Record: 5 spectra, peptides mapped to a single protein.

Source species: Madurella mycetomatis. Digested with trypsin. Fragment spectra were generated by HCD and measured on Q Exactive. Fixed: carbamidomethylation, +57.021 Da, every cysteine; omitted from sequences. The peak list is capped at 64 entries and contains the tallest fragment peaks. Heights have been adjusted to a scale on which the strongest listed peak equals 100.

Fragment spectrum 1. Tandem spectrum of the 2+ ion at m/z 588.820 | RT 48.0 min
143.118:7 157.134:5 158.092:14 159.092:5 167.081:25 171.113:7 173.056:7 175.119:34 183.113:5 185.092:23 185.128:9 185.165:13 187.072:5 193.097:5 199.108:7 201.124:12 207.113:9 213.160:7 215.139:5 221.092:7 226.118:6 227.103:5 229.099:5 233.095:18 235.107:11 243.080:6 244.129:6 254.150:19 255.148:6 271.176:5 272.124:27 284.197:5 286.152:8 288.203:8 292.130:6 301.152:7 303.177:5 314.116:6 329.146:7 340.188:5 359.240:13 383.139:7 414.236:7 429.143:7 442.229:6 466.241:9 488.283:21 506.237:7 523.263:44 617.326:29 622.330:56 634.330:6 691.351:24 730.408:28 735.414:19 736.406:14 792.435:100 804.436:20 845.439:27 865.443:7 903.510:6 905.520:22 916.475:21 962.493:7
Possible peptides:
- GDVIGIVGYAGR, probability 99%
What each peak is: 143.118 = int IG-28, 158.092 = y1-17, 171.113 = int IG, 173.056 = b2, 175.119 = y1, 185.165 = int VI-28, 193.097 = int GY-28, 207.113 = int YA-28, 213.160 = int VI, 221.092 = int GY, 235.107 = int YA, 244.129 = a3, 272.124 = b3, 284.197 = int IGI, 286.152 = y3-17, 292.130 = int GYA, 303.177 = y3, 414.236 = a5, 442.229 = b5, 466.241 = y4, 506.237 = y5-17, 523.263 = y5, 622.330 = y6, 735.414 = y7, 792.435 = y8, 905.520 = y9
Looks chimeric with: EMADLEEALR, charge 2, m/z 588.78; its peaks: 288.203 = y2, 359.240 = y3, 488.283 = y4, 617.326 = y5, 730.408 = y6, 845.439 = y7, 916.475 = y8

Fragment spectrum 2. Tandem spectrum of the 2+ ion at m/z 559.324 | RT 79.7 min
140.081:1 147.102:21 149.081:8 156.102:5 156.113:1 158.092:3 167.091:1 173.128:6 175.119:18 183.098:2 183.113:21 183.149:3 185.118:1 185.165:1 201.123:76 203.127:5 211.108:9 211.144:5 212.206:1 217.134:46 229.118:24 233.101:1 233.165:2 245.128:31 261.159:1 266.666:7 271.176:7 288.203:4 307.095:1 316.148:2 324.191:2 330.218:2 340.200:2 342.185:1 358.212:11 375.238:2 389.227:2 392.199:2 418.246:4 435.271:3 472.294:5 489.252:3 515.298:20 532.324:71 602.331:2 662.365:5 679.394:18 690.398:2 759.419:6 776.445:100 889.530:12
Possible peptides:
- EVLPFPFLR, probability 99%
What each peak is: 158.092 = y1-17, 175.119 = y1, 183.149 = int LP-28, 201.123 = a2, 211.108 = b2-18, 211.144 = int LP, 217.134 = int PF-28, 229.118 = b2, 233.165 = int FL-28, 245.128 = int PF, 261.159 = int FL, 266.666 = y4^2+, 271.176 = y2-17, 288.203 = y2, 324.191 = b3-18, 340.200 = y5^2+, 358.212 = int LPF, 392.199 = int FPF, 418.246 = y3-17, 435.271 = y3, 489.252 = int PFPF, 515.298 = y4-17, 532.324 = y4, 602.331 = int PFPFL, 662.365 = y5-17, 679.394 = y5, 759.419 = y6-17, 776.445 = y6, 889.530 = y7

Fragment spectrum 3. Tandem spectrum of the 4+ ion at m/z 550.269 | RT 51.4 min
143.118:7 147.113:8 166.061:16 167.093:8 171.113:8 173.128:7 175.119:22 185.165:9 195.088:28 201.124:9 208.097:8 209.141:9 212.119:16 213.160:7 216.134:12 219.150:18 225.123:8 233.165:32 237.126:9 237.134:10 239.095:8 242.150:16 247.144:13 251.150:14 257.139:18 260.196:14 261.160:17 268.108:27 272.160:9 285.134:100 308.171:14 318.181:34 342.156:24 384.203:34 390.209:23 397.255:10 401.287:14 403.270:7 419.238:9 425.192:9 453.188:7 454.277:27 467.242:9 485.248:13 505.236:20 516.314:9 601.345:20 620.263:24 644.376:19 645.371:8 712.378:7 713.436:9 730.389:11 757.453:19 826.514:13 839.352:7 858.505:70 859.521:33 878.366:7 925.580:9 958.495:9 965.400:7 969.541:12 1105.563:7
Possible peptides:
- FHVTYDDSKFVEEFGHLK, probability 99%
What each peak is: 147.113 = y1, 257.139 = a2, 260.196 = y2, 285.134 = b2, 308.171 = int GHL, 342.156 = int FGH, 384.203 = b3, 397.255 = y3, 454.277 = y4, 467.242 = b4-18, 485.248 = b4, 601.345 = y5, 712.378 = y6-18, 730.389 = y6, 878.366 = b7, 958.495 = y8, 965.400 = b8, 1105.563 = y9
Looks chimeric with: LQTIQDLIR, charge 2, m/z 550.33; its peaks: 175.119 = y1, 242.150 = b2, 401.287 = y3, 516.314 = y4, 644.376 = y5, 757.453 = y6, 858.505 = y7

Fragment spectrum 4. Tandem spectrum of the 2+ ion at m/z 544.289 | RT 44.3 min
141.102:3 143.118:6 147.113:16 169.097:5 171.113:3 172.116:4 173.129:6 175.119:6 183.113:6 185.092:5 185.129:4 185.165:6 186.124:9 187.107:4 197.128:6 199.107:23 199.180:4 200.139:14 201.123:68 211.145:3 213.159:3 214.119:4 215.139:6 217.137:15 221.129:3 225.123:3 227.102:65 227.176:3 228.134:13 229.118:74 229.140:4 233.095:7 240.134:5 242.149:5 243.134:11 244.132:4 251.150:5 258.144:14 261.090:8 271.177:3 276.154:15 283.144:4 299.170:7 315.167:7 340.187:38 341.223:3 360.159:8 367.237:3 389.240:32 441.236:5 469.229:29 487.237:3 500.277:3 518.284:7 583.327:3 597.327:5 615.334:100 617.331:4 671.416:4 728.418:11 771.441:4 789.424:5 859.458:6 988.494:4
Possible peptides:
- VEMIPELEK, probability 99%
What each peak is: 147.113 = y1, 199.107 = int PE-28, 201.123 = a2, 211.145 = int IP, 215.139 = int EL-28, 225.123 = int EL-18, 227.102 = int PE, 229.118 = b2, 233.095 = int EM-28, 243.134 = int EL, 258.144 = y2-18, 261.090 = int EM, 276.154 = y2, 299.170 = y5-18^2+, 340.187 = int IPE, 360.159 = b3, 389.240 = y3, 469.229 = int PELE, 500.277 = y4-18, 518.284 = y4, 597.327 = y5-18, 615.334 = y5, 728.418 = y6, 859.458 = y7, 988.494 = y8

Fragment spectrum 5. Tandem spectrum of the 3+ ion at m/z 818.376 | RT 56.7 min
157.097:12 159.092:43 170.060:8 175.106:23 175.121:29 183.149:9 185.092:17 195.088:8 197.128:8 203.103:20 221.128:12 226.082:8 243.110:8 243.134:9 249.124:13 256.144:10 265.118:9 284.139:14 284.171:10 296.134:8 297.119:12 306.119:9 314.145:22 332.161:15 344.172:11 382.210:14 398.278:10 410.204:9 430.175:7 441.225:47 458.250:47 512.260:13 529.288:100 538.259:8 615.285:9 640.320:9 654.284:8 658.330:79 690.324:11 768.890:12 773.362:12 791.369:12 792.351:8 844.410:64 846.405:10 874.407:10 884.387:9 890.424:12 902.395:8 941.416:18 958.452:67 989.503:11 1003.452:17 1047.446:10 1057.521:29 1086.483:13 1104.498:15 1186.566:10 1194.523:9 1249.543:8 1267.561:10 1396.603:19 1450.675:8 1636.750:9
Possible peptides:
- TTFTTQHGETYEVNWEAPWR, probability 99%
What each peak is: 159.092 = imm(W), 175.106 = a2, 175.121 = y1, 185.092 = b2-18, 195.088 = int HG, 203.103 = b2, 221.128 = int TF-28, 249.124 = int TF, 256.144 = int PW-28, 265.118 = int TY, 284.139 = int PW, 332.161 = b3-18, 344.172 = y2-17, 430.175 = int NWE, 441.225 = y3-17, 458.250 = y3, 512.260 = y4-17, 529.288 = y4, 640.320 = y5-18, 658.330 = y5, 844.410 = y6, 846.405 = a8, 874.407 = b8, 958.452 = y7, 1003.452 = b9, 1057.521 = y8, 1086.483 = b10-18, 1104.498 = b10, 1186.566 = y9, 1249.543 = b11-18, 1267.561 = b11, 1396.603 = b12, 1450.675 = y11, 1636.750 = y13

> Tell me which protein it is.
Lysine--tRNA ligase (MMYC01_200066, A0A150ASN7).

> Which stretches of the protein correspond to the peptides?
FHVTYDDSKFVEEFGHLK (100-117), GDVIGIVGYAGR (187-198), TTFTTQHGETYEVNWEAPWR (388-407), VEMIPELEK (409-417), EVLPFPFLR (581-589).

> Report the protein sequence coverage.
Of the 616 residues in the protein, the peptides cover 68, or 11%.